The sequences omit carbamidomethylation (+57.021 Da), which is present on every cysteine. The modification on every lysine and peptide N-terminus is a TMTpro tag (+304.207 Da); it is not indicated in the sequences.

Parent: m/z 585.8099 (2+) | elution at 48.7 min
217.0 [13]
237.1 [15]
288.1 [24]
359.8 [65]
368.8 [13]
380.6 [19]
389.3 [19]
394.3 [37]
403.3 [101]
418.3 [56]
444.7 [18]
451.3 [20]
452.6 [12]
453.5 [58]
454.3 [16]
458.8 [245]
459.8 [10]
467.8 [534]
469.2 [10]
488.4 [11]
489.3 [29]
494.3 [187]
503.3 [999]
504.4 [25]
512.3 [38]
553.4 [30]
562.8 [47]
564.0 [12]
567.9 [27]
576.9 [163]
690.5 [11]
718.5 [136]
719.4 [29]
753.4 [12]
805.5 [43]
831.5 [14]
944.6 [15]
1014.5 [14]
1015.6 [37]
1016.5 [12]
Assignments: b(1) = 418.3, b(3) = 718.5, b(4) = 805.5, b(4)(2+) = 403.3, b(5)(2+) = 467.8, b(6)(2+) = 503.3, b(5)-H2O(2+) = 458.8, b(6)-H2O(2+) = 494.3, a(2) = 553.4, prec-H2O(2+) = 576.9, b(3) M+1 = 719.4
What it could be:
1) LYHSEAF, 0.95
PTMs: only the fixed ones; Molecular formula: C49[13C]7H80N10[15N]2O15; Mass error: +0.9 ppm; Intensity explained: 79%; Cleavages seen: 5 of 6; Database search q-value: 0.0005; Neutral mass: 1169.605 Da; Specificity: one end was not made by the enzyme

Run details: The specimen is from Homo sapiens. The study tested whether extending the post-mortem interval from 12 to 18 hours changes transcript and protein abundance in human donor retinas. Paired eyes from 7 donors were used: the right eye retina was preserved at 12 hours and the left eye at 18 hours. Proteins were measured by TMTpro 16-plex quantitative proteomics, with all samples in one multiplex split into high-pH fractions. The sample: material: retina (macular punch inferior to fovea); mixed in multiplex: post-mortem interval 12 h and 18 h, 7 donors; fraction: high pH fraction 21% acetonitrile. Digestion: trypsin. Spectra from Orbitrap Eclipse, fragmentation method CID. Fragment masses are of low resolution, good to about 0.5 m/z.